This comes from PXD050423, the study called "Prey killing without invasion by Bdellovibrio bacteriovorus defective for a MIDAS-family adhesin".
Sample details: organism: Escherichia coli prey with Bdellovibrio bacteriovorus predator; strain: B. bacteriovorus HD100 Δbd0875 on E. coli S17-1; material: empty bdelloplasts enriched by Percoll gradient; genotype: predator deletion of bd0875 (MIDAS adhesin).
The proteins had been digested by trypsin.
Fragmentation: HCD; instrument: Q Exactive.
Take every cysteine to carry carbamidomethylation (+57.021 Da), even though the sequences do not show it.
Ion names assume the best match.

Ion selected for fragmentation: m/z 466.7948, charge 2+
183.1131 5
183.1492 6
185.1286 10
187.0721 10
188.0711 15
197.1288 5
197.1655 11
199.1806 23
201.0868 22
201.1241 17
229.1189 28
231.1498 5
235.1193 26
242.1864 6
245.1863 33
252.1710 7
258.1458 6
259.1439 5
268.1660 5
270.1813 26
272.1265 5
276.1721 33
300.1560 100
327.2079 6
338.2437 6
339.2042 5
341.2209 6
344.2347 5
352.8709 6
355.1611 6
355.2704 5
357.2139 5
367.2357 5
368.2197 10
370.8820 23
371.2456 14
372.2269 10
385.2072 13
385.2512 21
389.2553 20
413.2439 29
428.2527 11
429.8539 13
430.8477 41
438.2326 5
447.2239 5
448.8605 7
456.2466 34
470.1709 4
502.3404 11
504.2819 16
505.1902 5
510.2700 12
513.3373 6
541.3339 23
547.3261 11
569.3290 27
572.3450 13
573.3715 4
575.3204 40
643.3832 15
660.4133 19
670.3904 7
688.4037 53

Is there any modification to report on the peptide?
No, there is none to report.

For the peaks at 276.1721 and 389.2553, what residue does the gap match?
Spacing 113.0832 -> leucine or isoleucine (L/I), residue mass 113.0841.

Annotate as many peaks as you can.
300.1560 LDA internal
688.4037 b6
575.3204 b5
245.1863 y2
276.1721 b2
389.2553 b3
660.4133 a6
504.2819 b4
371.2456 b3-H2O
547.3261 a5
428.2527 KLDA internal
372.2269 b3-NH3
670.3904 b6-H2O
357.2139 KLD internal
259.1439 b2-NH3

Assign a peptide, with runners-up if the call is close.
1) FKLDALLI (confidence 95%)